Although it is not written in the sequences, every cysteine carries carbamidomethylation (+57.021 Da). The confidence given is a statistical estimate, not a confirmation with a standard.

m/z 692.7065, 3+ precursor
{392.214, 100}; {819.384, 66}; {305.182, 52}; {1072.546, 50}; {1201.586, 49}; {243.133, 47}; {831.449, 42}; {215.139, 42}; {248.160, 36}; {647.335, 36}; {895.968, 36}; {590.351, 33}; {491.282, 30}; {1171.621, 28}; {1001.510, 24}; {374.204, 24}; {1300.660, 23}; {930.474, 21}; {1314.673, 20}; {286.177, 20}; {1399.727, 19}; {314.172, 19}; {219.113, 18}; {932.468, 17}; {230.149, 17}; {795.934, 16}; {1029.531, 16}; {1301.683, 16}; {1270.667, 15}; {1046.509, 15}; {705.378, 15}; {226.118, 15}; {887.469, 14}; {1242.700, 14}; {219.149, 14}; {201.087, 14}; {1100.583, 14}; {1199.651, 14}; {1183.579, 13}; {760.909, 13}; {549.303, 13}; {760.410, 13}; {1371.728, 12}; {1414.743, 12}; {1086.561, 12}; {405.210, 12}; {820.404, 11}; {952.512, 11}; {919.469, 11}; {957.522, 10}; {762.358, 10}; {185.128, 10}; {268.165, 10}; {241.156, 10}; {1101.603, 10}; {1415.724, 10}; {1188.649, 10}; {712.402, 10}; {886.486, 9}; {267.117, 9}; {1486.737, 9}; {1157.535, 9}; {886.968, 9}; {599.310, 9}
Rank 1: TAIEAASMILRVDDVVSGTK 99%
Calculated monoisotopic mass: 2075.0933 Da; Precursor mass error: +2.1 ppm; Bonds covered: 14 of 19; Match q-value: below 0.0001; Species: Leishmania mexicana; Neutral mass: 2075.098 Da; Residues whose order the peaks leave open: T1-A2, S7-I9, L10-R11, T19-K20
Fragment assignments:
{392.214, 100} y4; {819.384, 66} ?; {305.182, 52} y3; {1072.546, 50} ?; {1201.586, 49} ?; {243.133, 47} int IE; {831.449, 42} y16(2+); {215.139, 42} int IE-28; {248.160, 36} y2; {647.335, 36} ?; {895.968, 36} y17(2+); {590.351, 33} y6; {491.282, 30} y5; {1171.621, 28} y11-17; {1001.510, 24} ?; {374.204, 24} y4-18; {1300.660, 23} ?; {930.474, 21} ?; {1314.673, 20} ?; {286.177, 20} b3; {1399.727, 19} ?; {314.172, 19} int AIE; {219.113, 18} ?; {932.468, 17} ?; {230.149, 17} y2-18; {795.934, 16} y15(2+); {1029.531, 16} ?; {1301.683, 16} ?; {1270.667, 15} ?; {1046.509, 15} ?; {705.378, 15} y7; {226.118, 15} ?; {887.469, 14} y17-18(2+) 13C; {1242.700, 14} ?; {219.149, 14} ?; {201.087, 14} int EA; {1100.583, 14} ?; {1199.651, 14} ?; {1183.579, 13} ?; {760.909, 13} y14(2+) 13C; {549.303, 13} ?; {760.410, 13} y14(2+); {1371.728, 12} b13; {1414.743, 12} ?; {1086.561, 12} ?; {405.210, 12} ?; {820.404, 11} y8; {952.512, 11} y18(2+); {919.469, 11} y9; {957.522, 10} ?; {762.358, 10} ?; {185.128, 10} int AI; {268.165, 10} b3-18; {241.156, 10} ?; {1101.603, 10} ?; {1415.724, 10} ?; {1188.649, 10} y11; {712.402, 10} ?; {886.486, 9} ?; {267.117, 9} ?; {1486.737, 9} ?; {1157.535, 9} ?; {886.968, 9} y17-18(2+); {599.310, 9} ?

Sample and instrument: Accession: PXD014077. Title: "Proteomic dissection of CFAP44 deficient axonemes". The sample was taken from Leishmania mexicana MHOM/GT/2001/U1103. Recorded for this sample: strain: MHOM/GT/2001/U1103 Cas9 T7; material: flagellar skeletons (axonemes) of promastigotes; genotype: parental (Cas9 T7); extract: detergent- and salt-insoluble flagellar skeleton fraction. Proteolysis was carried out with trypsin. Acquired on Q Exactive with HCD.